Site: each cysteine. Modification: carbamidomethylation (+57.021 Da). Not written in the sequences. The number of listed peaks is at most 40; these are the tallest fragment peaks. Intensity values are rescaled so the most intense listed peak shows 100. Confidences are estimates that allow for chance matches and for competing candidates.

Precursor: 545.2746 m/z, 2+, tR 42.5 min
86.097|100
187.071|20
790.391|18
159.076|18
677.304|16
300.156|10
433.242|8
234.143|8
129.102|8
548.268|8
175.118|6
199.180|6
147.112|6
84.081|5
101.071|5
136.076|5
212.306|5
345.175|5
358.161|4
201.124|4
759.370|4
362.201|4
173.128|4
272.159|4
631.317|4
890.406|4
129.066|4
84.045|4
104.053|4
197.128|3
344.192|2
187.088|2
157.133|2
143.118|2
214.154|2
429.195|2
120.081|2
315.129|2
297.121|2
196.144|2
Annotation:
147.112: y1
234.143: y2
362.201: y3
433.242: y4
548.268: y5
677.304: y6
790.391: y7
187.071: b2
300.156: b3
129.102: y1-18
344.192: y3-18
345.175: y3-17
159.076: a2
272.159: a3
315.129: int(DAQ)
358.161: int(LED)
429.195: int(LEDA)
84.045: E-18 immonium
84.081: K-17 immonium
86.097: L/I immonium
101.071: Q immonium
Candidates, best first: {"DAILEDAQSK": "99%"}
Modified residues: none
Elemental formula: C45H76N12O19
Precursor error: -0.3 ppm
Share of listed intensity explained: 80%
Cleavages seen: 8 of 9
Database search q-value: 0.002
Precursor neutral mass: 1088.535 Da
Order not fixed by the main ion series: D1-A2

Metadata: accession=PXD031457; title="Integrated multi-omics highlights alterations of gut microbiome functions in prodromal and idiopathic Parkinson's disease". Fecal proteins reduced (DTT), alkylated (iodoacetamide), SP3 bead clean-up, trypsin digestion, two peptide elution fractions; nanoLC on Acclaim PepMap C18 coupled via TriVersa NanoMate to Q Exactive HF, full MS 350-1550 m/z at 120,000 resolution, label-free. Recorded for this sample: organism: human gut metagenome; material: feces. Digestion of the proteins employed trypsin. The data come from Q Exactive HF.